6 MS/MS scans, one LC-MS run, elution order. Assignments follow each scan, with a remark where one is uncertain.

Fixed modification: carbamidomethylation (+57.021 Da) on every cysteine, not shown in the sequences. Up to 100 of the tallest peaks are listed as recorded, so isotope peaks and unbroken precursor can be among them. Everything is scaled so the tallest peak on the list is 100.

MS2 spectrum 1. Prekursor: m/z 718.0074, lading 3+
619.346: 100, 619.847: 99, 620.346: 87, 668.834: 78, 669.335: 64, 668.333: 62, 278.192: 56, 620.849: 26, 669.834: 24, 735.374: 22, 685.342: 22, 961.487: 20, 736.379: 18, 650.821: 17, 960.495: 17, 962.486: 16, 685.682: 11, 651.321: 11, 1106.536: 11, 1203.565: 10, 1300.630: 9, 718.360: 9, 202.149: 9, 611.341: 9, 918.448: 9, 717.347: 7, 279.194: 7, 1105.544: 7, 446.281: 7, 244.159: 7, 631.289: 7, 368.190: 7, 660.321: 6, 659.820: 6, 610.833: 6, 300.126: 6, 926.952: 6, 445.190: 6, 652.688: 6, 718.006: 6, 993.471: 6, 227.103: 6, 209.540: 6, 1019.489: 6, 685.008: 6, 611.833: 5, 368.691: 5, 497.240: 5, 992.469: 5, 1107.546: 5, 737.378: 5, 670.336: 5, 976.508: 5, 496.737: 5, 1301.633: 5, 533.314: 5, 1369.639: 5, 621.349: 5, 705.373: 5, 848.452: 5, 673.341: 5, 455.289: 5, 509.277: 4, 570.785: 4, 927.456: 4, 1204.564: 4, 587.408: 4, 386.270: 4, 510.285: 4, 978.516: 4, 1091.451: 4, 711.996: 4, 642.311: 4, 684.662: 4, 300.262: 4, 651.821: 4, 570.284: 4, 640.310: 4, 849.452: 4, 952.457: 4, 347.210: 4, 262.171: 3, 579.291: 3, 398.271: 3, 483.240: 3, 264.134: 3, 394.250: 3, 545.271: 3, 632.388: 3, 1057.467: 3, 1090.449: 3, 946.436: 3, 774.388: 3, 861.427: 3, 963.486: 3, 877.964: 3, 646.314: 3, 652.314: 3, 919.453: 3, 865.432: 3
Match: K(+4)S(ph)PVGK(+4)S(ph)PPSTGSTYGSSQK(+4)
Confidence: secure
Elemental formula: C84H128[2H]12N24O37P2
Theoretical neutral mass: 2151.0040 Da
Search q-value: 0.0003
Observed mass: 2151.000 Da
Annotation: b2-H3PO4 at 202.149 | y2-NH3 at 262.171 | b2 at 300.126 | b4-H3PO4 at 398.271 | b5-H3PO4 at 455.289 | b6-H3PO4 at 587.408 | y13-NH3++ at 642.311 | y13++ at 650.821 | y13++ M+1 at 651.321 | y13++ M+2 at 651.821 | y6 at 673.341 | p-H3PO4+++ at 685.342 | p-H3PO4+++ M+1 at 685.682 | p-H2O+++ at 711.996 | p+++ at 718.006 | y7 at 774.388 | y8 at 861.427 | y18-H3PO4++ at 877.964 | y9 at 918.448 | y9 M+1 at 919.453 | y18++ at 926.952 | y18++ M+1 at 927.456 | b19-H3PO4++ at 952.457 | y10 at 1019.489 | y11 at 1106.536 | y11 M+1 at 1107.546 | y12 at 1203.565 | y12 M+1 at 1204.564 | y13 at 1300.630 | y13 M+1 at 1301.633 | y14-H3PO4 at 1369.639

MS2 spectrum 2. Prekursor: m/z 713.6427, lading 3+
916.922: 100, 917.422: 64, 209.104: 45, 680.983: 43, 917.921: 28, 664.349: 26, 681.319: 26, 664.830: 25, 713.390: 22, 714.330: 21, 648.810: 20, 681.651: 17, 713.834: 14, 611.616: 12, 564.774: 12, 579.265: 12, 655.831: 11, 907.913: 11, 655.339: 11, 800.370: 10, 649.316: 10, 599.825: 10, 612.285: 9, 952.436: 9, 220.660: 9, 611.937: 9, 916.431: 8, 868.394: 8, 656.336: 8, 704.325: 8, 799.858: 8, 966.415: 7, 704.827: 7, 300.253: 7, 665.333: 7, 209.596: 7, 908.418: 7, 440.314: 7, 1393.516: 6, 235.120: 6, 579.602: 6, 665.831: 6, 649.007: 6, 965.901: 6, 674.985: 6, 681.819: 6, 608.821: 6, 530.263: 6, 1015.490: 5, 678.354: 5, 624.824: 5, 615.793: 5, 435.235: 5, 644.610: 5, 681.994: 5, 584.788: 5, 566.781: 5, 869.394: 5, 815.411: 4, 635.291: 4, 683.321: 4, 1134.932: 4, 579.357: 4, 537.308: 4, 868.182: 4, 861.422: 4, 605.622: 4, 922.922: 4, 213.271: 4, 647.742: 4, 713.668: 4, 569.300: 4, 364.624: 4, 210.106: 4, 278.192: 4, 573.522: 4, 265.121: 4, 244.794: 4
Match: HAPHCLS(ph)EEEGEQDR(+6)PR(+6)
Confidence: probable
Elemental formula: C70[13C]12H128N29O34PS
Theoretical neutral mass: 2137.9039 Da
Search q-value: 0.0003
Observed mass: 2137.906 Da
Annotation: b2 at 209.104 | b2 M+1 at 210.106 | y3++ at 220.660 | int(PH) at 235.120 | y2 at 278.192 | y7++ at 435.235 | y3 at 440.314 | p-H3PO4+++ at 680.983 | p-H3PO4+++ M+1 at 681.319 | p-H3PO4+++ M+2 at 681.651 | y13-H3PO4++ at 799.858 | y14-H3PO4++ at 868.394 | y15-H3PO4++ at 916.922 | y15-H3PO4++ M+1 at 917.422 | y15-H3PO4++ M+2 at 917.921 | y16-H3PO4++ at 952.436 | y15++ at 965.901

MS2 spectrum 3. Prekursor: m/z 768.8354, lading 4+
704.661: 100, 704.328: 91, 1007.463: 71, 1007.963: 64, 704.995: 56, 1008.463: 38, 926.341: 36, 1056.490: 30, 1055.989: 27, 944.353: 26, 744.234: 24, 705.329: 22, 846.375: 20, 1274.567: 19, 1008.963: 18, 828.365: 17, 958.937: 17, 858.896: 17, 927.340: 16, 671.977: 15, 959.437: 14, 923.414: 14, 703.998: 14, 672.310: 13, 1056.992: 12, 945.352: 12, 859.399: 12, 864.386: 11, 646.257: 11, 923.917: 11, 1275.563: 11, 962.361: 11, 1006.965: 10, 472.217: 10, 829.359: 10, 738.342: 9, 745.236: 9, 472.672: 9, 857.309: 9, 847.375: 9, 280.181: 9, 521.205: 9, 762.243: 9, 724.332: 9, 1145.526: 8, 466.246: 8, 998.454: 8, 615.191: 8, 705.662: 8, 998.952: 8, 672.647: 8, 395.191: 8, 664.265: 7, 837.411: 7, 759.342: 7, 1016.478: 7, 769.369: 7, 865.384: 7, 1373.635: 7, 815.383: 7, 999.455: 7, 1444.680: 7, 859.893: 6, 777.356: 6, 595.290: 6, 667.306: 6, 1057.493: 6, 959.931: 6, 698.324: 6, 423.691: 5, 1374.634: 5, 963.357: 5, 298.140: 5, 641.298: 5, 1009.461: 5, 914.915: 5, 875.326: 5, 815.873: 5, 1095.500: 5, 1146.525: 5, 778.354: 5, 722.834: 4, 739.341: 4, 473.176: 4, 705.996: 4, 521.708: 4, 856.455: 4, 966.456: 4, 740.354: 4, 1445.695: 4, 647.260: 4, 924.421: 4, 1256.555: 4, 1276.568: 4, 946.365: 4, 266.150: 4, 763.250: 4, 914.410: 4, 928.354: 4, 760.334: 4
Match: EQS(ph)HAEISPPAESGQAVEECK(+4)EEGEEK(+4)
Confidence: secure
Elemental formula: C121H183[2H]8N34O55PS
Theoretical neutral mass: 3071.3154 Da
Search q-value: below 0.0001
Observed mass: 3071.312 Da
Annotation: int(PPA) at 266.150 | y2 at 280.181 | int(PAE) at 298.140 | int(PPAE) at 395.191 | y4 at 466.246 | b9-H2O++ at 521.205 | b9-H2O++ M+1 at 521.708 | y5 at 595.290 | b5-H2O at 615.191 | b6-H3PO4 at 664.265 | y18+++ at 671.977 | y18+++ M+1 at 672.310 | y18+++ M+2 at 672.647 | y19+++ at 704.328 | y19+++ M+1 at 704.661 | y19+++ M+2 at 704.995 | y19+++ M+3 at 705.329 | y12++ at 722.834 | y6 at 724.332 | b6-H2O at 744.234 | b6-H2O M+1 at 745.236 | b6 at 762.243 | b6 M+1 at 763.250 | b7-H3PO4 at 777.356 | b7-H3PO4 M+1 at 778.354 | y14++ at 815.383 | y7 at 856.455 | y15++ at 858.896 | y15++ M+1 at 859.399 | y15++ M+2 at 859.893 | b8-H3PO4 at 864.386 | b8-H3PO4 M+1 at 865.384 | b7 at 875.326 | y16-H2O++ at 914.410 | y16-H2O++ M+1 at 914.915 | y16++ at 923.414 | y16++ M+1 at 923.917 | y16++ M+2 at 924.421 | b8-H2O at 944.353 | b8-H2O M+1 at 945.352 | y17++ at 958.937 | y17++ M+1 at 959.437 | y17++ M+2 at 959.931 | b8 at 962.361 | b8 M+1 at 963.357 | y18++ at 1007.463 | y18++ M+1 at 1007.963 | y18++ M+2 at 1008.463 | y18++ M+3 at 1008.963 | y8 at 1016.478 | y19++ at 1055.989 | y19++ M+1 at 1056.490 | y19++ M+2 at 1056.992 | y19++ M+3 at 1057.493 | y9 at 1145.526 | y9 M+1 at 1146.525 | y10-H2O at 1256.555 | y10 at 1274.567 | y10 M+1 at 1275.563 | y10 M+2 at 1276.568 | y11 at 1373.635 | y11 M+1 at 1374.634 | y12 at 1444.680 | y12 M+1 at 1445.695

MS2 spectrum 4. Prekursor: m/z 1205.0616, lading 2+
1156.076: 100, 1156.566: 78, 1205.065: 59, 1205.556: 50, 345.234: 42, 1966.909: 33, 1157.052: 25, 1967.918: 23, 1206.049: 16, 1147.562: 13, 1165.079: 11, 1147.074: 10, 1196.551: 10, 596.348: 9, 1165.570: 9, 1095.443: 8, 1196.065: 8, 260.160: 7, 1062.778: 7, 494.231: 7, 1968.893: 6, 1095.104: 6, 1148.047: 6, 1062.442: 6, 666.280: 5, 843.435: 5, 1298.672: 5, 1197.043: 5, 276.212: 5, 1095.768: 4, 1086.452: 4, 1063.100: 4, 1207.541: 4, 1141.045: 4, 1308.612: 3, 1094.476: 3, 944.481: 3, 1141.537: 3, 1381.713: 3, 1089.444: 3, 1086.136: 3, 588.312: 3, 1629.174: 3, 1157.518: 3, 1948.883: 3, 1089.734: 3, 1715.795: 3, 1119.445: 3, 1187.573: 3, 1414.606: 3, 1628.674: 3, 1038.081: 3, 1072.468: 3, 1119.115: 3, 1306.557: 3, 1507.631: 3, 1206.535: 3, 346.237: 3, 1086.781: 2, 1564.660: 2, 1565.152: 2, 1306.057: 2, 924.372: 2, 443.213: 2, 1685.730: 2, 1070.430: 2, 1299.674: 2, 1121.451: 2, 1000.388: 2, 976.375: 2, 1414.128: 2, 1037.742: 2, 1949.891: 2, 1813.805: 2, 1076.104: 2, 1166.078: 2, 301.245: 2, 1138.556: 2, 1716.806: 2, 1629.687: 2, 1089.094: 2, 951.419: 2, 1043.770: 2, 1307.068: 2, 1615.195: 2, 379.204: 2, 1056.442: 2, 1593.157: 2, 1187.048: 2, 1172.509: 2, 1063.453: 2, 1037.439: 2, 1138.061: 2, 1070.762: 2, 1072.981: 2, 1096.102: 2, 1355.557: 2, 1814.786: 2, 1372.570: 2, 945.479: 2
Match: R(+6)LS(ph)PPSSSAASSYSFSDLNSTR(+6)
Confidence: outside chance
Observed mass: 2408.109 Da
Annotation: b2 at 276.212 | b3-H3PO4 at 345.234 | b3-H3PO4 M+1 at 346.237 | b3 at 443.213 | y5 at 596.348 | p-H3PO4++ at 1156.076 | p-H2O++ at 1196.065 | p-NH3++ at 1196.551 | p-NH3++ M+1 at 1197.043 | p++ at 1205.065 | p++ M+1 at 1205.556 | p++ M+2 at 1206.049 | b17-H3PO4 at 1715.795 | b17-H3PO4 M+1 at 1716.806 | b17 at 1813.805 | y19-H2O at 1948.883 | y19-H2O M+1 at 1949.891 | y19 at 1966.909 | y19 M+1 at 1967.918

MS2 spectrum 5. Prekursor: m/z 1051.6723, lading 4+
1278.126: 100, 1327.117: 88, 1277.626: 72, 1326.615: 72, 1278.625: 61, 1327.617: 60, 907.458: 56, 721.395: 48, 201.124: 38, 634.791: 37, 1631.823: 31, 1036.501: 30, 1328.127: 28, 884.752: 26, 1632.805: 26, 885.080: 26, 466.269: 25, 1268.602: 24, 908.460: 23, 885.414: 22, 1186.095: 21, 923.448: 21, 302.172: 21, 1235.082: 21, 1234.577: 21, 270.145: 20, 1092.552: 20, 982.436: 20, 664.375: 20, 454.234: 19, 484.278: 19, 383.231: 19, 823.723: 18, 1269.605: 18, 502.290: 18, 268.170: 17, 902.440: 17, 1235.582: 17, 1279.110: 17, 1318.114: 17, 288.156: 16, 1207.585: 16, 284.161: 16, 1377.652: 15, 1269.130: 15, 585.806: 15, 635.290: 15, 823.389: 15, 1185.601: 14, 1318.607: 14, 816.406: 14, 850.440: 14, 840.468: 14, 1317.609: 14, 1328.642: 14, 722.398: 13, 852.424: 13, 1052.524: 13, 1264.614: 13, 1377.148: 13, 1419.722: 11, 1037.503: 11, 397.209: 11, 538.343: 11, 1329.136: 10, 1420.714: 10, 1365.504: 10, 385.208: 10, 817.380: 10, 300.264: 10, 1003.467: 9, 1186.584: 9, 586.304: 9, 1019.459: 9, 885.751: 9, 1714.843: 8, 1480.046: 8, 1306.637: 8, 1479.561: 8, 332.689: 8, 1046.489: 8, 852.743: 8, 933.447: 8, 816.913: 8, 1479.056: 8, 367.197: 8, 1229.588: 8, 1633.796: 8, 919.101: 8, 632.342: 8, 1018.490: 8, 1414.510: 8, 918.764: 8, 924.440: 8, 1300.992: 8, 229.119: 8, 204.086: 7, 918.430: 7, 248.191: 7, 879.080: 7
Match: GWDDGDTR(+6)SEHS(ph)YS(ph)ESGASGSSFEELDLEGEGPLGESR(+6)
Confidence: outside chance
Close rivals: GWDDGDTR(+6)S(ph)EHS(ph)YSESGASGSSFEELDLEGEGPLGESR(+6), outside chance; GWDDGDTR(+6)SEHS(ph)YSES(ph)GASGSSFEELDLEGEGPLGESR(+6), outside chance; GWDDGDTR(+6)S(ph)EHSYS(ph)ESGASGSSFEELDLEGEGPLGESR(+6), outside chance
Observed mass: 4202.660 Da
Annotation for the first candidate: y2 at 268.170 | y5++ at 284.161 | y6++ at 332.689 | y3 at 397.209 | y4 at 454.234 | y6 at 664.375 | y7 at 721.395 | y7 M+1 at 722.398 | y8 at 850.440 | y9 at 907.458 | y9 M+1 at 908.460 | y10-H2O at 1018.490 | y10-NH3 at 1019.459 | y10 at 1036.501 | y10 M+1 at 1037.503 | y12 at 1264.614 | b27-H3PO4++ at 1479.056 | b27-H3PO4++ M+1 at 1479.561

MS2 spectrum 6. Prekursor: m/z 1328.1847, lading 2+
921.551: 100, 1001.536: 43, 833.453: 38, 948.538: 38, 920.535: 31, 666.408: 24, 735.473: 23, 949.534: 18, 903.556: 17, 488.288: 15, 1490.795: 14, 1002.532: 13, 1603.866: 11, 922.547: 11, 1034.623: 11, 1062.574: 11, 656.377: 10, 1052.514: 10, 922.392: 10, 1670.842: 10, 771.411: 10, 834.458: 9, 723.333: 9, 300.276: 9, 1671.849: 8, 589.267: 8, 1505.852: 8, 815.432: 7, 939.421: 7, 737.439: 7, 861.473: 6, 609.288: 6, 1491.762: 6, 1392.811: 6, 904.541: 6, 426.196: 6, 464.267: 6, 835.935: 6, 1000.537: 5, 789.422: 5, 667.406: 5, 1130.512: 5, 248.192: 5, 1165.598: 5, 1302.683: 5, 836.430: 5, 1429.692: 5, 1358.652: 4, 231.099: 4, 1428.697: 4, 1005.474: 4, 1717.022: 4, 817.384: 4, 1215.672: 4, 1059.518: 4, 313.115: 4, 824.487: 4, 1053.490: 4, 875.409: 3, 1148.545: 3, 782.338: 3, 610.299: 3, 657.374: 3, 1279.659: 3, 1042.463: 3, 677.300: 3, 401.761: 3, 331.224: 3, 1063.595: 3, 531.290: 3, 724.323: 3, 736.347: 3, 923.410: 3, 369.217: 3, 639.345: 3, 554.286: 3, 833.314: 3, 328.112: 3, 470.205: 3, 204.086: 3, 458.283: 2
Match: EGSGLYFNAIISTSTIPAPPPIT(ph)PK(+4)
Confidence: probable
Elemental formula: C119H184[2H]4N27O39P
Theoretical neutral mass: 2654.3546 Da
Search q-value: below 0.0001
Observed mass: 2654.355 Da
Annotation: y2 at 248.192 | b4-H2O at 313.115 | y3-H3PO4 at 331.224 | b5-H2O at 426.196 | b6-H2O at 589.267 | y5 at 639.345 | y7-H3PO4 at 735.473 | b7-H2O at 736.347 | y7-H2O at 815.432 | y7 at 833.453 | y7 M+1 at 834.458 | y9-H3PO4 at 903.556 | b9-NH3 at 922.392 | b9 at 939.421 | y9 at 1001.536 | y9 M+1 at 1002.532 | b10 at 1052.514 | b11-NH3 at 1148.545 | b11 at 1165.598 | y11 at 1215.672 | y12 at 1302.683 | y14-H3PO4 at 1392.811 | y14 at 1490.795 | y15 at 1603.866

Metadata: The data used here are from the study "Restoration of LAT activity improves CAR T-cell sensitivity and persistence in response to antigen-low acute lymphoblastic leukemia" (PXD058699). Biological source: Homo sapiens. Experimental condition: strain: Jurkat (CD22BBz CAR clone) co-incubated with NALM6; material: cells; time: 15 min co-incubation; extract: phosphopeptides (TiO2 and Fe-NTA enrichment); fraction: high pH fraction 5. The peptides result from digestion with trypsin. Fragment spectra were generated by HCD and measured on Q Exactive HF-X.